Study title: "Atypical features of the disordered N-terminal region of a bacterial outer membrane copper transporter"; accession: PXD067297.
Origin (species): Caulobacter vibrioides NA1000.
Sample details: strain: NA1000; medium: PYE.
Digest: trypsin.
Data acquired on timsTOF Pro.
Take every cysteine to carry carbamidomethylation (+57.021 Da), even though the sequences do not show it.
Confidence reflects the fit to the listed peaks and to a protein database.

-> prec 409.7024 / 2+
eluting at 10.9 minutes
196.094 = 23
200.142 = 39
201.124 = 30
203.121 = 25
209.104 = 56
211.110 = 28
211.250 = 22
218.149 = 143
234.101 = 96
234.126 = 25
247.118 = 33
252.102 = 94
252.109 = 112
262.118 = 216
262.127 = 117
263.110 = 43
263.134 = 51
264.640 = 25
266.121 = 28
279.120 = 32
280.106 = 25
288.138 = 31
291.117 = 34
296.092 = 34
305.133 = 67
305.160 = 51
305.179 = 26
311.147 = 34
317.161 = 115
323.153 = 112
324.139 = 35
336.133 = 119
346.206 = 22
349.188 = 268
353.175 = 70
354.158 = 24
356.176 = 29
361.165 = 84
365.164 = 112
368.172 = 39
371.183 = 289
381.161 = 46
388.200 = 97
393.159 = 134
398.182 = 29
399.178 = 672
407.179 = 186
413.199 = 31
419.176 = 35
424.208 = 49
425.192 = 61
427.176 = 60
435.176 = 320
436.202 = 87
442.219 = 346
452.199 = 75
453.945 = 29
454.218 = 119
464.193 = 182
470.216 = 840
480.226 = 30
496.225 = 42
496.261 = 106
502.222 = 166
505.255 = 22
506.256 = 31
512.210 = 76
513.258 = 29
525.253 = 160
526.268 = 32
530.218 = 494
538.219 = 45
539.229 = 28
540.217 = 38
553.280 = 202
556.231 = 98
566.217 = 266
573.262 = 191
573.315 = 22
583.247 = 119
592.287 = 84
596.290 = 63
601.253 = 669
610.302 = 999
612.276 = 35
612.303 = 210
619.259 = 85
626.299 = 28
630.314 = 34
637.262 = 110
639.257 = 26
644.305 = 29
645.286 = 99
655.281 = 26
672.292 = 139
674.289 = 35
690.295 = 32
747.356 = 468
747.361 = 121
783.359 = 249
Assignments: y2 at 218.149, y3 at 349.188, y4 at 496.261, y5 at 553.280, y6 at 610.302, y7 at 747.361, b2 at 209.104, b3 at 266.121, b4 at 323.153, b5 at 470.216, b6 at 601.253, b7 at 672.292, y2-NH3 at 201.124, b4-H2O at 305.133, b5-H2O at 452.199, b6-H2O at 583.247, a5 at 442.219, a6 at 573.262, HGG internal at 252.109, GGF internal at 262.118, GGFM internal at 393.159, HGGF internal at 399.178
Top candidate: AHGGFMAK
Estimated probability: 99%
Modified residues: none
Formula: C36H55N11O9S
Error: -0.3 ppm
Intensity explained: 47%
Bond coverage: 7 of 7
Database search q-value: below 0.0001
Taxon: Caulobacter vibrioides
Neutral mass: 817.390 Da
Stretches of unproven order: none